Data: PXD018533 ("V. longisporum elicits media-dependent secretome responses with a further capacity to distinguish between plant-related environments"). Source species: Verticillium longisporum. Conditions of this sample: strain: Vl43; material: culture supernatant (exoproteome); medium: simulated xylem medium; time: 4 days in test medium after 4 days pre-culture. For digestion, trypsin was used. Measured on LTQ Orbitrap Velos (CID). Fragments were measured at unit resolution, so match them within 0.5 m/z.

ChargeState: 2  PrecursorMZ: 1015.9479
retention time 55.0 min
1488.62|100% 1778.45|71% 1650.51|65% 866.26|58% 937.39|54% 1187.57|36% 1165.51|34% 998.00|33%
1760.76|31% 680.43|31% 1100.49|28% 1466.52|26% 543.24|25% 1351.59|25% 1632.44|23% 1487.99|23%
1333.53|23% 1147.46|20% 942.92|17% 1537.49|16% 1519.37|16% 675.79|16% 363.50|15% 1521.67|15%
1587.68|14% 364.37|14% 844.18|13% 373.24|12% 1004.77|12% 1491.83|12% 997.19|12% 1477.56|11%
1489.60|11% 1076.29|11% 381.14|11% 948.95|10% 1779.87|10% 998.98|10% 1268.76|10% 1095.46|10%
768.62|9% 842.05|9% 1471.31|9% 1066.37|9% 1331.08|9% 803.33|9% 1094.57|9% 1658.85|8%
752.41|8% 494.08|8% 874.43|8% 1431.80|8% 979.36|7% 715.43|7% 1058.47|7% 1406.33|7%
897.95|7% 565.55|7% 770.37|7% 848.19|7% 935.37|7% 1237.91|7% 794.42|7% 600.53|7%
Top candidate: WADAVGDESYAWDALQPH 98%
Modified residues: none
Calculated monoisotopic mass: 2029.8806 Da
Precursor mass error: +0.3 ppm
Matched intensity: 67%
Cleavage: one end was not made by the enzyme
Identified fragments:
- 381.14: y(3)+
- 494.08: y(4)+
- 565.55: y(5)+
- 680.43: y(6)+
- 866.26: y(7)+
- 937.39: y(8)+
- 1100.49: y(9)+
- 1187.57: y(10)+
- 1431.80: y(12)+
- 1488.62: y(13)+
- 1587.68: y(14)+
- 794.42: y(14)++
- 1658.85: y(15)+
- 373.24: b(3)+
- 543.24: b(5)+
- 715.43: b(7)+
- 844.18: b(8)+
- 1094.57: b(10)+
- 1165.51: b(11)+
- 1351.59: b(12)+
- 1466.52: b(13)+
- 1537.49: b(14)+
- 1650.51: b(15)+
- 1778.45: b(16)+
- 848.19: y(7)-H2O+
- 1076.29: b(10)-H2O+
- 1147.46: b(11)-H2O+
- 1333.53: b(12)-H2O+
- 1760.76: b(16)-H2O+
- 1066.37: a(10)+
- 1489.60: y(13)+ isotope